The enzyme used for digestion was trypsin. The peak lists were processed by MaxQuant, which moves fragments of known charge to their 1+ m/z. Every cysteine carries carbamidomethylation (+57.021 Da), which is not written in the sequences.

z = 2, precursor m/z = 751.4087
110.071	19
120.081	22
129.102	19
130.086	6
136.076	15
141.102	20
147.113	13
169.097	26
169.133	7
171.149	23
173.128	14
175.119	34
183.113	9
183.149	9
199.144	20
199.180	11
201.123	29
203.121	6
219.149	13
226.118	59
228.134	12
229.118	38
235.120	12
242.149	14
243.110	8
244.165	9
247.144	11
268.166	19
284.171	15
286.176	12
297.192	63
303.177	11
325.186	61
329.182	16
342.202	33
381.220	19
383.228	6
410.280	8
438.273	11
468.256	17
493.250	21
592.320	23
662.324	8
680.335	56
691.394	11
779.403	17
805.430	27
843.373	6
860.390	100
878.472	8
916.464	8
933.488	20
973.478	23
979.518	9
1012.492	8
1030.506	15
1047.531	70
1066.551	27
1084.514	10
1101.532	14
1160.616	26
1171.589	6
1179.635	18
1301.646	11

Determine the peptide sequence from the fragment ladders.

The 2+ precursor at m/z 751.4087 corresponds to a neutral mass of 1500.803 Da.

y ladder as read from the C-terminus, with water plus a proton (19.018) as the base:
y1 175.119: +156.101 = R
y2 303.177: +128.058 = Q
y3 493.250: +190.073 = W(+3.99)
y4 592.320: +99.070 = V
y5 691.394: +99.074 = V
y6 805.430: +114.036 = N
y7 933.488: +128.058 = Q
y8 1047.531: +114.043 = N
y9 1160.616: +113.085 = L/I
Step from the final y ion to the whole peptide (MH+): 341.19 = a stretch that the mass alone does not identify

Stepping through the b ions from the N-terminus, beginning from a proton (1.007):
b2 229.118: +228.111 = a gap that fits D + L/I, or E + V, or M + P (order open)
b3 342.202: +113.084 = L/I

Partial sequence: [228.111 Da]LLNQNVVW[Trp->Kynurenin]QR. L = Leu or Ile.

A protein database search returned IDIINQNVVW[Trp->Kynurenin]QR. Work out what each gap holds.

Gap 228.111 -> ID (228.111)
Total: 1500.805 Da calculated, 1500.803 Da from the precursor.

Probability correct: 90%
Annotation: 175.119 [y1] | 303.177 [y2] | 493.250 [y3] | 592.320 [y4] | 691.394 [y5] | 805.430 [y6] | 933.488 [y7] | 1047.531 [y8] | 1160.616 [y9] | 229.118 [b2] | 342.202 [b3] | 916.464 [y7-NH3] | 1030.506 [y8-NH3] | 201.123 [a2]